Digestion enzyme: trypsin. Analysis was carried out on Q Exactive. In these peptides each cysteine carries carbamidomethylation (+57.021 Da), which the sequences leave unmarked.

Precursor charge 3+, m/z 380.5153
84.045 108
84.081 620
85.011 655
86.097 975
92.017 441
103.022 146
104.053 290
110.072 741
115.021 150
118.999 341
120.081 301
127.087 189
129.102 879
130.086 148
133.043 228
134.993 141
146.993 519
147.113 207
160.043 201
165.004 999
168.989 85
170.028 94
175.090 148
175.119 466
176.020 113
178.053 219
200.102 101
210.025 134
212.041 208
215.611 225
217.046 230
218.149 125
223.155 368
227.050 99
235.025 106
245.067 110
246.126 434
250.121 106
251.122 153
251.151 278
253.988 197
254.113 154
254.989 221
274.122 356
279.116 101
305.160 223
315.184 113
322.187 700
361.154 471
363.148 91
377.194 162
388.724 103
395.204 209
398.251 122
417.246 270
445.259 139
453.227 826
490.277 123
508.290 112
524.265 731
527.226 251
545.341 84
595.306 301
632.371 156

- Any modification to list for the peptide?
  Nope.

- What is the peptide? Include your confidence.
  CISPSAAMFR
Posterior probability: 0.99
Other candidates: n/a

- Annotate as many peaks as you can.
  86.097 = imm(L/I); 104.053 = imm(M); 120.081 = imm(F); 133.043 = a1; 175.119 = y1; 246.126 = a2; 274.122 = b2; 305.160 = y2-NH3; 322.187 = y2; 361.154 = b3; 453.227 = y3; 524.265 = y4; 527.226 = b5-H2O; 595.306 = y5

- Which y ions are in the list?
  y1, y2, y3, y4 and y5.

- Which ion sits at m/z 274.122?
  The ion observed at m/z 274.122 is b2. It represents the first 2 residues (CI), charge 1+.